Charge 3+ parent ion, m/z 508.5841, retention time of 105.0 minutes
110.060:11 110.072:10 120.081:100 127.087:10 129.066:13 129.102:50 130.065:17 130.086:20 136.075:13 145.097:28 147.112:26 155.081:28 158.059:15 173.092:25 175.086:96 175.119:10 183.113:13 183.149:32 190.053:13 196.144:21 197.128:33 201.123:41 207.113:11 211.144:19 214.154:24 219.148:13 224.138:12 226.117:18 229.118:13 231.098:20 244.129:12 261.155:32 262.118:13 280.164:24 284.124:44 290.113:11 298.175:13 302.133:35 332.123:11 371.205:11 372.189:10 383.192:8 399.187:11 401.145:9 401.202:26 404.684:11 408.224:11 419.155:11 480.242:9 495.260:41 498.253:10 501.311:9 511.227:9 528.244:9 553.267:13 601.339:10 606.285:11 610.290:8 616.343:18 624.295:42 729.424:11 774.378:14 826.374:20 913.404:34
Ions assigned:
120.081,immonium F
129.102,y1-H2O
284.124,b3-H2O
624.295,y5
495.260,y4
201.123,internal LS
302.133,b3
913.404,y7
197.128,internal VP
261.155,y2
183.149,internal PL-CO
145.097,a2
155.081,b2-H2O
401.202,b4
147.112,y1
173.092,b2
280.164,internal PLS-H2O
826.374,y6
130.086,y1-NH3
231.098,internal TE
211.144,internal PL
553.267,y9-H2O++
262.118,internal FN
183.113,internal LS-H2O
298.175,internal PLS
229.118,internal EV
244.129,y2-NH3
404.684,y6-H2O++
419.155,internal SW(+15.99)E
290.113,internal SW(+15.99)
332.123,internal W(+15.99)E
408.224,y3
606.285,y5-H2O
498.253,b5
480.242,b5-H2O
401.145,internal SW(+15.99)E-H2O
383.192,b4-H2O
First choice: ATEVPLSW(+15.99)ESFNK
Confidence: high
Modified residues: oxidation on W8
Theoretical neutral mass: 1522.7304 Da
Bonds covered: 11 of 12
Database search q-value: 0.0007
Order not shown by the fragments: A1-T2

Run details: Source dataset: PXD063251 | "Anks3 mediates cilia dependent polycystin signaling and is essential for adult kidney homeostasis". The sample comes from Mus musculus. Sample conditions: strain: Pkd1 flox/flox; Pax8rtTA; TetOCre; material: primary kidney cell culture; extract: anti-Anks3 immunoprecipitate, 75 kDa gel band. Proteolysis: trypsin. The mass spectrometer was Q Exactive Plus.